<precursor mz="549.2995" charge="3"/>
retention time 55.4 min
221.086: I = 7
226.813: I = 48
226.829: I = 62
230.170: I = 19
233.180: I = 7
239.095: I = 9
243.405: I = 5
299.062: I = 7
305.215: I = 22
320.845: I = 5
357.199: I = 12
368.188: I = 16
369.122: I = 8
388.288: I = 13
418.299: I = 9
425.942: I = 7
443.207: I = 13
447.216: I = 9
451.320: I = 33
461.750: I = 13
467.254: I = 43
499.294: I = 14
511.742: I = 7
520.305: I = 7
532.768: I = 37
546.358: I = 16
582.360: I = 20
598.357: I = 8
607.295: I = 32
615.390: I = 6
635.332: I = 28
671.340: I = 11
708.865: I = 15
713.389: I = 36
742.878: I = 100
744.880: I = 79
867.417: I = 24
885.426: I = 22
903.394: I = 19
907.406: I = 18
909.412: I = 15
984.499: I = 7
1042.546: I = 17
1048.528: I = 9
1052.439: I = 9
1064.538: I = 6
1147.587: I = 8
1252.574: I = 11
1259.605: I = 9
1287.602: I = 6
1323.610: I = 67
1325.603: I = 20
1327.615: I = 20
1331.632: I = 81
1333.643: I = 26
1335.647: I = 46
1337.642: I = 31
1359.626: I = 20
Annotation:
451.320: y1+
582.360: y2+
467.254: y5++
1048.528: y6+
1147.587: y7+
499.294: b2+
598.357: b3+
713.389: b4+
357.199: b4++
1064.538: b7+
532.768: b7++
305.215: cleaved tag
Call: (tmtpro)-GHVDLTDMK(tmtpro) with a sodium ion in place of a proton (+21.982 Da); the site is not settled
Est. probability: 90%
Precursor neutral mass: 1644.877 Da

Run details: Digestion: trypsin. Measured on Orbitrap Fusion Lumos.